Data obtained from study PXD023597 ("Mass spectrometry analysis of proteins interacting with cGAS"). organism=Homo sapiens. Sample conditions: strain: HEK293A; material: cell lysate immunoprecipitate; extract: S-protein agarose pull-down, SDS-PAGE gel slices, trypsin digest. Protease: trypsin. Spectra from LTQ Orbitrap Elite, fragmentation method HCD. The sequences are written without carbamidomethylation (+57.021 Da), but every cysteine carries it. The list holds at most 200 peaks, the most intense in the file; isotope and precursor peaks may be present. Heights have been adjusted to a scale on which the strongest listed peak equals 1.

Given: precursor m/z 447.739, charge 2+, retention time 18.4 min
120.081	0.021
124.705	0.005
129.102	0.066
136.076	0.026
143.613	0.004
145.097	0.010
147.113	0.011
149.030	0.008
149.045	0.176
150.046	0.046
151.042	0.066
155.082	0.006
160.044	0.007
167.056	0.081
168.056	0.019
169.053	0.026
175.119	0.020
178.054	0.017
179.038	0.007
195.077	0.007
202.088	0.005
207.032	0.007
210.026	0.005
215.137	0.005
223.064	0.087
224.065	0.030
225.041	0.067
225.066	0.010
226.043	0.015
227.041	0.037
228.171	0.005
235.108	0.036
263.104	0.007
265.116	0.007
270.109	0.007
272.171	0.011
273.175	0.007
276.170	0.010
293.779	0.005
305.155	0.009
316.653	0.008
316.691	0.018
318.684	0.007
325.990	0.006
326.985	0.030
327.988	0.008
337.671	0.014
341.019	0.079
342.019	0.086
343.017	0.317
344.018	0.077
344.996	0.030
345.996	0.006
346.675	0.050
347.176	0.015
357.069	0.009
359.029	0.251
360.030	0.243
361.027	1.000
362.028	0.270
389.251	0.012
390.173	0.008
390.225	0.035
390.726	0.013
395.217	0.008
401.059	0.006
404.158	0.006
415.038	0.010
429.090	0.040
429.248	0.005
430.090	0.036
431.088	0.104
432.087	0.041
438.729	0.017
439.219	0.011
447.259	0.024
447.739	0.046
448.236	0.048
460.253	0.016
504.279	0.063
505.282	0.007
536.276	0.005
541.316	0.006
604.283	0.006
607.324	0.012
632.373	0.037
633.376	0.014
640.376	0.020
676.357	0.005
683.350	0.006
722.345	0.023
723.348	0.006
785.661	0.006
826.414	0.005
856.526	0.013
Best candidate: DFKDITR (confidence 90%)
PTMs: none
Precursor neutral mass: 893.463 Da
Residues whose order the peaks leave open: none
Assignments: 120.081 imm F | 175.119 y(1) | 235.108 a(2) | 263.104 b(2) | 276.170 y(2) | 316.691 y(5)++ | 389.251 y(3) | 390.225 y(6)++ | 390.726 y(6)++ iso1 | 438.729 precursor-H2O++ | 447.739 precursor++ | 504.279 y(4) | 505.282 y(4) iso1 | 632.373 y(5) | 633.376 y(5) iso1